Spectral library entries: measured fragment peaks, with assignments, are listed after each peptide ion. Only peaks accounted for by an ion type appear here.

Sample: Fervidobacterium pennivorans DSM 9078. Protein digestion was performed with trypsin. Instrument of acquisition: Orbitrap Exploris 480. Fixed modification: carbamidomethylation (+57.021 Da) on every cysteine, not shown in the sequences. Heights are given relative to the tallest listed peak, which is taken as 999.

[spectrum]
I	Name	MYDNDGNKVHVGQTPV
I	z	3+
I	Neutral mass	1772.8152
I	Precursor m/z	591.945
#m/z	rel_int	Ion
136.076	155	Imm-Y
197.128	109	y2-H2O
215.139	999	y2
267.116	464	a2
295.111	76	b2
316.187	41	y3
410.139	42	b3
582.319	39	y6-H2O
587.751	41	b10++
637.285	18	b11++
665.796	36	b12++
729.823	49	b13++
740.369	25	y14++
771.341	43	b14-H2O++
771.843	50	b14-NH3++
780.348	28	b14++
1020.416	19	b9-NH3
1174.495	30	b10
Match confidence: near certain

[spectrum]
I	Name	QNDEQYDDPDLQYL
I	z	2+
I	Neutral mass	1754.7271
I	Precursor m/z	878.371
#m/z	rel_int	Ion
132.102	127	y1
136.075	999	Imm-Y
243.108	70	b2
295.164	398	y2
326.169	109	int PDL
328.114	96	int DDP
341.105	121	b3-NH3
405.212	166	y3-H2O
454.230	180	int PDLQ
470.149	153	b4-NH3
487.179	167	b4
598.209	155	b5-NH3
615.235	119	b5
1008.364	105	b8
1220.433	165	b10
Match confidence: near certain

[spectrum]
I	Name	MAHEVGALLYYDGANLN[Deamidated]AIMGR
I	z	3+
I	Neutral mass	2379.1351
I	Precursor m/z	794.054
#m/z	rel_int	Ion
136.076	576	Imm-Y
175.119	186	y1
232.141	44	y2
363.182	57	y3
388.204	114	y7++
469.178	33	b4
530.285	60	y5-NH3
547.305	77	y5
568.253	44	b5
662.328	101	y6
682.332	80	b12++
696.312	118	b7
775.421	53	y7
809.395	212	b8
889.458	91	y8
908.428	999	b17-H2O++
922.481	160	b9
1017.518	127	y10
1085.542	56	b10
1132.542	123	y11
1295.606	72	y12
Match confidence: near certain

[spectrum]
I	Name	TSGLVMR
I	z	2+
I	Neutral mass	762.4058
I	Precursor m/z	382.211
#m/z	rel_int	Ion
158.092	110	y1-NH3
161.092	523	a2
171.076	88	b2-H2O
175.119	999	y1
189.087	177	b2
228.098	123	b3-H2O
246.109	53	b3
289.133	109	y2-NH3
306.159	169	y2
388.200	82	y3-NH3
405.227	361	y3
575.333	846	y5
662.364	462	y6
Match confidence: near certain

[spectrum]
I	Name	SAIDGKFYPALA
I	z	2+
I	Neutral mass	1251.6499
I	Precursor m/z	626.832
#m/z	rel_int	Ion
120.081	685	Imm-F
131.081	999	a2
136.076	800	Imm-Y
159.076	891	b2
185.129	314	y2-H2O
203.139	957	y2
244.166	249	a3
272.161	220	b3
282.181	260	int PAL
300.154	124	int AID
301.152	151	int DGK
371.229	468	y4
387.188	142	b4
448.219	111	int DGKF
496.258	102	int GKFY
534.298	114	y5
572.305	150	b6
701.362	200	b7-H2O
719.373	366	b7
854.442	154	a8
882.436	812	b8
981.507	219	y9
1022.530	222	a10
1050.525	893	b10
Match confidence: near certain